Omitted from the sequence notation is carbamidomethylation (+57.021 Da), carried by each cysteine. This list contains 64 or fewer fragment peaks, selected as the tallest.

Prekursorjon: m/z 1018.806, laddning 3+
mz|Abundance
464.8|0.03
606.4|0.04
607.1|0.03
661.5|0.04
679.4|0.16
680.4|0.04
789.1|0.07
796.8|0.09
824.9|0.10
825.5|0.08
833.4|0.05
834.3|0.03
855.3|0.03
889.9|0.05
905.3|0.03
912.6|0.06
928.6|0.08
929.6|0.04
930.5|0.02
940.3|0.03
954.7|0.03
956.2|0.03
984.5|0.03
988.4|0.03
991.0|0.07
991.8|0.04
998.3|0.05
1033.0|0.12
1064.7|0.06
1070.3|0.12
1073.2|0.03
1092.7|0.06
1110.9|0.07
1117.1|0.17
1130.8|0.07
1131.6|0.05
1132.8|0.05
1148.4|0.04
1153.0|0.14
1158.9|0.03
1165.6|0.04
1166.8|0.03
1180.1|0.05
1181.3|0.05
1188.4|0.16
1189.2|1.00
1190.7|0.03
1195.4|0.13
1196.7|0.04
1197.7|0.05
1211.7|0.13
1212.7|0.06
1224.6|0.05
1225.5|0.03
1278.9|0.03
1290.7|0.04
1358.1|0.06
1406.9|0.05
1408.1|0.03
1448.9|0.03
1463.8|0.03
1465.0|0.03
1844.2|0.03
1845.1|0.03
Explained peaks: no assignments
Putative IDs: no reliable match
Observed mass: 3053.396 Da

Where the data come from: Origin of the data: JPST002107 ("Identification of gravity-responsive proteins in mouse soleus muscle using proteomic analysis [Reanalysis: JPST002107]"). Sample origin: Mus musculus. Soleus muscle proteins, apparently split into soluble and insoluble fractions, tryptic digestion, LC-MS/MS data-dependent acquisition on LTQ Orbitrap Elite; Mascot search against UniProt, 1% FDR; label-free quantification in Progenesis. The sample: strain: C57BL/6J; material: soleus muscle; treatment: hindlimb unloading. The protease here was trypsin. Instrument | LTQ Orbitrap Elite. MS2 resolution: low (0.5 m/z tolerance).